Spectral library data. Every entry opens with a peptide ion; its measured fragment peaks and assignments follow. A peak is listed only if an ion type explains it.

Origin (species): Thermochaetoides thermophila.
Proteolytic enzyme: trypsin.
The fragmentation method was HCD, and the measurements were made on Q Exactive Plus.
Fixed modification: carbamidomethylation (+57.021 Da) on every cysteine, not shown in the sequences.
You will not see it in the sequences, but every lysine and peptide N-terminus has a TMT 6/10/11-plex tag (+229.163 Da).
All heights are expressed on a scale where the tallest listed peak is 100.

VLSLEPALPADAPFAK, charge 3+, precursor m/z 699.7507
1052.653;37 b8, 1045.585;39 y8, 1027.576;3 y8-H2O, 1024.659;6 a8
948.536;8 y7, 939.569;58 b7, 911.576;6 a7, 877.497;16 y6
868.535;7 b6, 771.480;97 b5, 762.470;18 y5, 743.485;6 a5
691.433;100 y4, 642.438;19 b4, 624.426;4 b4-H2O, 614.441;3 a4
594.380;18 y3, 529.353;11 b3, 523.296;7 y8++, 447.311;26 y2
442.322;7 b2, 376.274;25 y1, 355.160;18 int PADA, 346.219;12 y4++
329.237;5 b1, 301.243;2 a1, 284.123;34 int PAD, 282.180;4 int PAL
245.128;3 int PF, 230.170;15 intact tag, 217.133;7 int PF-CO, 169.097;17 int PA
141.102;11 int PA-CO, 120.080;8 imm F
Confidence: 99%

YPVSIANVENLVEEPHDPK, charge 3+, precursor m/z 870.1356
1429.783;5 b11, 1202.659;11 b9, 1179.618;9 y8, 1100.081;4 y18-NH3++
1080.546;12 y7, 1073.616;10 b8, 1068.539;5 b17++, 974.549;25 b7
951.504;5 y6, 933.501;4 y6-H2O, 864.460;7 prec-NH3+++, 860.507;15 b6
822.466;42 y5, 789.469;17 b5, 771.456;4 b5-H2O, 725.413;8 y4
676.387;13 b4, 658.375;5 b4-H2O, 590.312;3 y8++, 589.351;11 b3
588.355;13 y3, 540.778;4 y7++, 531.774;3 y7-H2O++, 473.327;100 y2
467.253;5 y6-H2O++, 411.735;10 y5++, 393.232;21 b1, 376.275;21 y1
365.237;7 a1, 363.209;10 y4++, 350.145;6 int PHD, 343.159;4 int NVE
253.092;5 int HD, 235.119;10 int PH, 230.169;24 intact tag, 229.118;4 int VE
228.134;3 int NL, 186.087;3 int AN, 136.075;10 imm Y, 110.071;6 imm H
Confidence: 99%

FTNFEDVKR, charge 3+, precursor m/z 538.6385
1082.538;5 b7, 983.464;69 b6, 966.447;4 b6-NH3, 868.438;17 b5
858.492;4 y5-NH3, 739.397;18 b4, 721.386;14 b4-H2O, 720.394;25 b8++
711.405;4 a4, 631.442;6 y3, 619.339;21 y8++, 614.417;6 y3-NH3
592.327;32 b3, 568.816;5 y7++, 560.303;4 y7-NH3++, 532.635;13 prec-H2O+++
515.349;16 y2-NH3, 511.794;6 y6++, 478.287;9 b2, 377.237;16 b1
373.738;36 y4++, 349.243;5 a1, 316.225;100 y3++, 230.169;35 intact tag
175.118;39 y1, 158.091;4 y1-NH3, 120.080;19 imm F, 112.086;4 imm R-NH3
Confidence: 99%

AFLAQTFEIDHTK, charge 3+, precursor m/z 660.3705
1365.718;36 b10, 1250.695;8 b9, 1219.640;8 y8, 1137.612;45 b8
1118.605;16 y7, 1109.616;9 a8, 1008.570;17 b7, 990.560;9 b7-H2O
971.532;32 y6, 953.522;9 y6-H2O, 861.502;60 b6, 843.491;40 b6-H2O
842.491;39 y5, 760.455;68 b5, 732.457;12 a5, 729.407;74 y4
711.395;12 y4-H2O, 654.367;43 prec-H2O+++, 632.396;66 b4, 614.381;63 y3
596.370;17 y3-H2O, 561.359;52 b3, 559.803;8 y7++, 477.322;100 y2
459.312;8 y2-H2O, 448.274;21 b2, 421.749;19 y5++, 376.274;75 y1
365.207;13 y4++, 356.201;13 y4-H2O++, 307.694;36 y3++, 301.207;15 b1
298.689;24 y3-H2O++, 277.117;11 int FE, 253.092;9 int DH, 249.122;10 int TF
230.170;42 intact tag, 221.127;8 int TF-CO, 120.080;58 imm F, 110.071;55 imm H
Confidence: 99%

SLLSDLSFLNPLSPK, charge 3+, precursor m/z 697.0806
1319.739;16 b10, 1205.696;17 b9, 1092.608;31 b8, 1074.604;25 b8-H2O
1064.615;10 a8, 945.540;56 b7, 927.532;62 b7-H2O, 884.540;17 y6
858.512;20 b6, 770.495;67 y5, 745.427;52 b5, 673.440;17 y4
560.359;48 y3, 543.370;10 b3, 473.327;94 y2, 430.285;9 b2
376.274;46 y1, 298.175;15 int PLS, 235.107;10 int SF, 230.170;28 intact tag
228.133;9 int LN, 211.143;10 int PL, 183.149;15 int PL-CO, 120.080;100 imm F
Confidence: 99%